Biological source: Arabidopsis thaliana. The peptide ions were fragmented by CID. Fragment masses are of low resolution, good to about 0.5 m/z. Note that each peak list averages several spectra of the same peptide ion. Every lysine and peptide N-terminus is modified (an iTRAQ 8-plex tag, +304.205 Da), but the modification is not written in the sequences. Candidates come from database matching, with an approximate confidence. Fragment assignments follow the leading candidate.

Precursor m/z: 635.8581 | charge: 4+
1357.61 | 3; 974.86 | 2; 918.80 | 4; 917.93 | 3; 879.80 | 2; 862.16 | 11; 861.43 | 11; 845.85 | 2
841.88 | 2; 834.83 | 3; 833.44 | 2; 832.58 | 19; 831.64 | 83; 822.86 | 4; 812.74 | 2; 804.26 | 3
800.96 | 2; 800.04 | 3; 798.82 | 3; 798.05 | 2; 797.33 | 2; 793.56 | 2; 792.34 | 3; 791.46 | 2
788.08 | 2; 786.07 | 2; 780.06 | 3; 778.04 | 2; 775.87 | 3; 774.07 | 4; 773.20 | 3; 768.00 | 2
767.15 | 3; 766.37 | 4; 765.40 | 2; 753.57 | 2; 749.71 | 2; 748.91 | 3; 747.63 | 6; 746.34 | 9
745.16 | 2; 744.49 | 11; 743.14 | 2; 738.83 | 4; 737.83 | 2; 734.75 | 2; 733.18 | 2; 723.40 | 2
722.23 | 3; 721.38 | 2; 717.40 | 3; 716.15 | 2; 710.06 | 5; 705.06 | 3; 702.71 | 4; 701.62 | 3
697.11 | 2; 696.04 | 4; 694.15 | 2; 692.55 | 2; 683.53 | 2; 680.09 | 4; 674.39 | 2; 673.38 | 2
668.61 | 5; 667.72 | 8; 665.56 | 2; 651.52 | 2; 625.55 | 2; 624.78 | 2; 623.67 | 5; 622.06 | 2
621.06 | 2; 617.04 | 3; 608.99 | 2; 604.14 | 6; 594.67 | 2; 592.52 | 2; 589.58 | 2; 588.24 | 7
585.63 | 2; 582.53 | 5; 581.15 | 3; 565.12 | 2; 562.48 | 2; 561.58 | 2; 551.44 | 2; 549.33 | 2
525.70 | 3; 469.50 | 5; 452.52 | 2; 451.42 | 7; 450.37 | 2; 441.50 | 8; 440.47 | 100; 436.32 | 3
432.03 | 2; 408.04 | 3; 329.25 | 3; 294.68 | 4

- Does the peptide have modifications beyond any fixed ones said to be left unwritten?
  None to report.

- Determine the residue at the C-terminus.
  R (arginine).

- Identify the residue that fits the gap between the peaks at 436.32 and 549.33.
  For a gap of 113.01, the match is leucine or isoleucine (L/I), with residue mass 113.08.

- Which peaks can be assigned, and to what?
  329.25 y3 +PGR, 440.47 y8++, 710.06 y13++, 436.32 b1 +M, 549.33 b2 +I, 667.72 b9++, 717.40 b10++ +V, 774.07 b11++ +L, 831.64 b12++ +D, 861.43 y8-H2O

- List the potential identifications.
  #1 MIMATNRPDVLDPALLRPGR (near certain)

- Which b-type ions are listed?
  b1, b2, b9, b10, b11 and b12.

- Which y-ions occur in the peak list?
  y3, y8 and y13.

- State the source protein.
  26S proteasome regulatory subunit 10B homolog A (RPT4A, Q9SEI3), residues 281 to 300; the same sequence is also encoded elsewhere (other genes: 1).

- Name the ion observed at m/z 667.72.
  Identity of m/z 667.72: b9++ - the first 9 residues (MIMATNRPD), charge 2+.